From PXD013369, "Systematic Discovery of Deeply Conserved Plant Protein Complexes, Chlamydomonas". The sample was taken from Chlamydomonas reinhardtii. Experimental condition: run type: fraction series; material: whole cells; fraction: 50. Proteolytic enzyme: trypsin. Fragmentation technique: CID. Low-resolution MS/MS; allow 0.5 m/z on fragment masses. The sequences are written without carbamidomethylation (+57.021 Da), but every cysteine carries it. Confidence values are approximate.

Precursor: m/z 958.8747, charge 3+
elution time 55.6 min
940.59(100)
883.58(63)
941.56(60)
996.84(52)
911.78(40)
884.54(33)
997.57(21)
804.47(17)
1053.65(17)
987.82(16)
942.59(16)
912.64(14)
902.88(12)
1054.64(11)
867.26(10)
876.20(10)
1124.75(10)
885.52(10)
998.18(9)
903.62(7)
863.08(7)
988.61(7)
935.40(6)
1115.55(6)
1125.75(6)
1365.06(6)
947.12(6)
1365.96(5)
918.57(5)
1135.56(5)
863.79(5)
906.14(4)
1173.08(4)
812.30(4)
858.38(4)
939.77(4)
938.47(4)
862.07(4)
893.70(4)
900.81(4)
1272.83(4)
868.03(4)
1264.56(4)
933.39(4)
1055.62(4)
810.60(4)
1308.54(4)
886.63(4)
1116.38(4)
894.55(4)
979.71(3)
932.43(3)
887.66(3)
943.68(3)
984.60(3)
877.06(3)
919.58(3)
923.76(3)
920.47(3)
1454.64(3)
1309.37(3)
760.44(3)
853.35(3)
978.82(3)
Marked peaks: y10 940.59 | y9 883.58 | y10 isotope 941.56 | b19^2+ 996.84 | b17^2+ 911.78 | y9 isotope 884.54 | y11 1053.65 | b19-H2O^2+ 987.82 | b17-H2O^2+ or b17-NH3^2+ 902.88 | y11 isotope 1054.64 | b16-H2O^2+ 867.26 | b16^2+ 876.20 | y12 1124.75 | y12 isotope 1125.75 | b10 1135.56 | b25^2+ 1272.83
Putative IDs:
* AQQVVYVHPLVNTTSLALGPAALEAALK 90%
Mods: none
Calculated mass: 2873.6015 Da
Mass error: +0.3 ppm
Explained intensity: 63%
Cleavages seen: 6 of 27
Source protein: YbaK/aminoacyl-tRNA synthetase-associated domain-containing protein (CHLRE_10g425950v5, A0A2K3D9I0)
Organism: Chlamydomonas reinhardtii
Order taken from the database: A1-L10, V11-L16, P20-A25, A26-K28